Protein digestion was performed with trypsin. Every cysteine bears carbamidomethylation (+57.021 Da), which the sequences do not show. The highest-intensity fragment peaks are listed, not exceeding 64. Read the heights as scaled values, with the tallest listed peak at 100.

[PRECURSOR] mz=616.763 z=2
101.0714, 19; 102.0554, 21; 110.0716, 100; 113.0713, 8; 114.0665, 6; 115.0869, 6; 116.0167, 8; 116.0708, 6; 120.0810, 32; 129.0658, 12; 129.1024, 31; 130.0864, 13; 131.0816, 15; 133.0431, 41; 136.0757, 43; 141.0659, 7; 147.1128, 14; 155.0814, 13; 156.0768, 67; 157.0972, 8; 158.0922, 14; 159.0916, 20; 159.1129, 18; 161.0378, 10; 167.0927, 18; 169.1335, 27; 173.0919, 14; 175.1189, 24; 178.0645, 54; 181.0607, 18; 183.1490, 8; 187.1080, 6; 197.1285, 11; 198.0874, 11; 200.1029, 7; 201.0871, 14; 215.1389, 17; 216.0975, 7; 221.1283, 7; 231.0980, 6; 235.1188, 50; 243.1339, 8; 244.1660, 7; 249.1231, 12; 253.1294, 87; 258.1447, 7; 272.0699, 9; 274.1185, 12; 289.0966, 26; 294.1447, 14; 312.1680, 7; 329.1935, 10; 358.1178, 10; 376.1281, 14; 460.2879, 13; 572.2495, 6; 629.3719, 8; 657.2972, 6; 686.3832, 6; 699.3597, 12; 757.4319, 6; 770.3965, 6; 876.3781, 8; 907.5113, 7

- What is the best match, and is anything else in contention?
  {"CQSWVSMTPH": "secure, 99%"}

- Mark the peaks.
  imm Q 101.0714; imm H 110.0716; a1 133.0431; y1 156.0768; imm W 159.0916; y2-H2O 235.1188; y2 253.1294; b2-NH3 272.0699; b2 289.0966; b3-H2O 358.1178; b3 376.1281; y5 572.2495